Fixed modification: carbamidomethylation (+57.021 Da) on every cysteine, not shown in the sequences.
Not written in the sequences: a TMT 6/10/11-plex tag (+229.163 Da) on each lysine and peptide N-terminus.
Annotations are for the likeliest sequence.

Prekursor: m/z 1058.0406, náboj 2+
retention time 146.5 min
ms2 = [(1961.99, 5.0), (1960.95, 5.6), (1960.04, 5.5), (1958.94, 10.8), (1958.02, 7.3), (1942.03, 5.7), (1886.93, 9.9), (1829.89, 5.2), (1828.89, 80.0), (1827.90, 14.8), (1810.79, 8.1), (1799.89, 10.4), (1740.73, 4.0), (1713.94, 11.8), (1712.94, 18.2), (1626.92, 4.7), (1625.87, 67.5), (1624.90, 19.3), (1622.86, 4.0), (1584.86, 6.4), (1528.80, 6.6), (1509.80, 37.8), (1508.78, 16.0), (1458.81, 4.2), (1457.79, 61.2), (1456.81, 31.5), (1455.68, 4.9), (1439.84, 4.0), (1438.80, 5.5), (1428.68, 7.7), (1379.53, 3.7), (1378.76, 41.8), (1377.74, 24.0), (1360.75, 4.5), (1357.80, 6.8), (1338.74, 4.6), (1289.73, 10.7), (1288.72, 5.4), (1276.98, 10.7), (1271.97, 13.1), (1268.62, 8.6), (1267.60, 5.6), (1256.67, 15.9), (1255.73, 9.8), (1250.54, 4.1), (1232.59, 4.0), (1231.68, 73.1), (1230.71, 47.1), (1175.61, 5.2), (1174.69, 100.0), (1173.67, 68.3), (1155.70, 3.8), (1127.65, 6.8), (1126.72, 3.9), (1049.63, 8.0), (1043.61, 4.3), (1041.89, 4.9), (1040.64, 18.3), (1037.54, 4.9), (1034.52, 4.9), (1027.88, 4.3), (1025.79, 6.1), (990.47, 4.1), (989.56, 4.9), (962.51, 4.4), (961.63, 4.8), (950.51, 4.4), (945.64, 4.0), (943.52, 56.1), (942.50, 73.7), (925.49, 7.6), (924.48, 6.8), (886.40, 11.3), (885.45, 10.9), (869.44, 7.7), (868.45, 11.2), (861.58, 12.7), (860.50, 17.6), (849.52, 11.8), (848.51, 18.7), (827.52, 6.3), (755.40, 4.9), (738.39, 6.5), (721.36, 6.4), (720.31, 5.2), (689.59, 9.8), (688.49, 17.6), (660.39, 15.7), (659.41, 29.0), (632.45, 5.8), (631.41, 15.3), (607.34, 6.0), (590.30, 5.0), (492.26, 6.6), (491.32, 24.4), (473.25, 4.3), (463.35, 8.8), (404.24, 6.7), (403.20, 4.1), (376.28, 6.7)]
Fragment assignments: [(403.20, "y3"), (660.39, "y5"), (860.50, "y7"), (989.56, "y8"), (1173.67, "y10"), (1288.72, "y11"), (1456.81, "y13"), (1624.90, "y15"), (404.24, "b2"), (491.32, "b3"), (659.41, "b5"), (827.52, "b7"), (942.50, "b8"), (1126.72, "b10"), (1255.73, "b11"), (1455.68, "b13"), (1712.94, "b15"), (1827.90, "b16"), (1043.61, "y9-17"), (1155.70, "y10-18"), (473.25, "b3-18"), (738.39, "b6-18"), (924.48, "b8-18"), (925.49, "b8-17"), (1037.54, "b9-18"), (1338.74, "b12-18"), (376.28, "a2"), (463.35, "a3"), (631.41, "a5"), (492.26, "b3 M+1"), (943.52, "b8 M+1"), (1713.94, "b15 M+1")]
Possible sequences:
#1 SSSPAPADIAQ(deam)TVQEDLR	98%
PTMs: deamidation on Q11; Calculated mass: 2114.0694 Da; Bond coverage: 10 of 17; Protein: Ras GTPase-activating protein-binding protein 1 (G3BP1, Q13283); Protein positions: 230-247; Organism: Homo sapiens

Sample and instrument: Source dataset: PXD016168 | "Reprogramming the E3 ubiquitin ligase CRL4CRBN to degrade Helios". This sample is of Homo sapiens origin. The protease used was trypsin. The peptide ions were fragmented by CID; the mass spectrometer was Orbitrap Fusion Lumos. Expect fragment mass errors of up to 0.5 m/z.